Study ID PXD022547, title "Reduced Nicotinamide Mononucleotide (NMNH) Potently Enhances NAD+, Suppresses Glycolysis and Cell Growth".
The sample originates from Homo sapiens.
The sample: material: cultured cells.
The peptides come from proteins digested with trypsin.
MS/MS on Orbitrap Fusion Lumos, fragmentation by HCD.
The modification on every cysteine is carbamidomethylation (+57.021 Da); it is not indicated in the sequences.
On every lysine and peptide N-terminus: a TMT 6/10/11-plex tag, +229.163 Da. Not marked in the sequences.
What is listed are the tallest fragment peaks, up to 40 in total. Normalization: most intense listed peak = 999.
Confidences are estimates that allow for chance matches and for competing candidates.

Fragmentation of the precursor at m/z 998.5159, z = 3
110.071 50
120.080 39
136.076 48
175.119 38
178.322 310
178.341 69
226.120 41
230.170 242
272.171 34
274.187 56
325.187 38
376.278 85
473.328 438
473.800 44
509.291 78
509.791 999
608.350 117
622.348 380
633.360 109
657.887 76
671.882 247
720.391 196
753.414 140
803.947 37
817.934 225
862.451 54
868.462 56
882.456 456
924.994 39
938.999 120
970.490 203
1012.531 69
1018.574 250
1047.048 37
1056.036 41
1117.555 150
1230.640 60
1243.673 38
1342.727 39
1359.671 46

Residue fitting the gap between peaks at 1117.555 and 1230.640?
Peak-to-peak difference 113.085; matches leucine or isoleucine (L/I), residue mass 113.084.

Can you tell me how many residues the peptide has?
Number of residues: 19.

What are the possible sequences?
MQKGDPQVYEELFSYSCPK
Chance of being right: 99%
Other contenders: none

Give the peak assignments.
376.278 = y1; 473.328 = y2; 633.360 = y3; 720.391 = y4; 970.490 = y6; 1117.555 = y7; 1230.640 = y8; 1359.671 = y9; 1018.574 = b5; 509.791 = b5++; 622.348 = b7++; 671.882 = b8++; 753.414 = b9++; 817.934 = b10++; 882.456 = b11++; 938.999 = b12++; 1012.531 = b13++; 1047.048 = b14-H2O++; 226.120 = internal PQ; 325.187 = internal PQV; 120.080 = imm(F); 136.076 = imm(Y); 230.170 = cleaved tag